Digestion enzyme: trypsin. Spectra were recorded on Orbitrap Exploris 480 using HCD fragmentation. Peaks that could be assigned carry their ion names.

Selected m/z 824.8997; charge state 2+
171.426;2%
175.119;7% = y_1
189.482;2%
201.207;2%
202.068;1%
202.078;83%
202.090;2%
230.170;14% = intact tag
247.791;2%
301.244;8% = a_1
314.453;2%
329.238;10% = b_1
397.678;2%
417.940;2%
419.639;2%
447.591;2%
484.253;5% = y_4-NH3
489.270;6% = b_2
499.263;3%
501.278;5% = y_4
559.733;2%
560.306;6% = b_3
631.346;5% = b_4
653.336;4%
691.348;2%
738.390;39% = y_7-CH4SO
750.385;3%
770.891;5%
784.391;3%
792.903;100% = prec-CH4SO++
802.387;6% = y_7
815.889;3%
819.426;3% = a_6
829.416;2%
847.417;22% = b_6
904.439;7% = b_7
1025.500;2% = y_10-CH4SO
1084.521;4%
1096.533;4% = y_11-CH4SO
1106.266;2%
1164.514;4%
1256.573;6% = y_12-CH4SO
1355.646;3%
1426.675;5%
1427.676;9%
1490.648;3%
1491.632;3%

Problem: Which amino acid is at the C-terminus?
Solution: Arginine, symbol R.

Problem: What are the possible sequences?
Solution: (+229.16)-VC(+57.02)AATDGPM(+15.99)PQTR
Assignment confidence: high

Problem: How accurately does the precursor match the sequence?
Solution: Against the calculated m/z of 824.9029, the error is -3.8 ppm.